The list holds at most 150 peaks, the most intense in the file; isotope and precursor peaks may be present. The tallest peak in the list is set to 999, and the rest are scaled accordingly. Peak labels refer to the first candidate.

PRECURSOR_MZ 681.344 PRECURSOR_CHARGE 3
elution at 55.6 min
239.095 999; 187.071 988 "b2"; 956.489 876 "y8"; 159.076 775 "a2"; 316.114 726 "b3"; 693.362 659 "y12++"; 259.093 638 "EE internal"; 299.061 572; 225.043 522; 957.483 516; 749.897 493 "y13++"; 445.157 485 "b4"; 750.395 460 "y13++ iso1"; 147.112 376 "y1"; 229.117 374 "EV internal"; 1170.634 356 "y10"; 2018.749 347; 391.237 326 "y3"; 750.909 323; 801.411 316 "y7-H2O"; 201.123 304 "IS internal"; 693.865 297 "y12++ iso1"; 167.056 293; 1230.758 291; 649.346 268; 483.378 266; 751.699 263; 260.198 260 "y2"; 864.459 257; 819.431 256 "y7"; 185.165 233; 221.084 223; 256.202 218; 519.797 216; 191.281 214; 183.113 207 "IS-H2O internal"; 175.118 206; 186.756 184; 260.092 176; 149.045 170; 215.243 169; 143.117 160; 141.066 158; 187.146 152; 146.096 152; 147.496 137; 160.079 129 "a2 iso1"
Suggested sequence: DAEEVISQTIHT[Formyl]IADMIK 85%
Monoisotopic mass: 2041.0038 Da
Backbone bonds with an ion: 11 of 17
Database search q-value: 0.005
Measured neutral mass: 2041.010 Da
Residues the ladder does not order: D1-A2, S7-Q8, T9-I10, T12-D15

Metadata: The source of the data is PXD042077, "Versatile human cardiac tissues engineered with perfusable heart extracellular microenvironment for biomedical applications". Organism of origin: Sus scrofa domesticus. The sample: material: decellularized heart extracellular matrix hydrogel. The sample was digested using trypsin. Fragmentation by HCD; spectra measured on Q Exactive HF.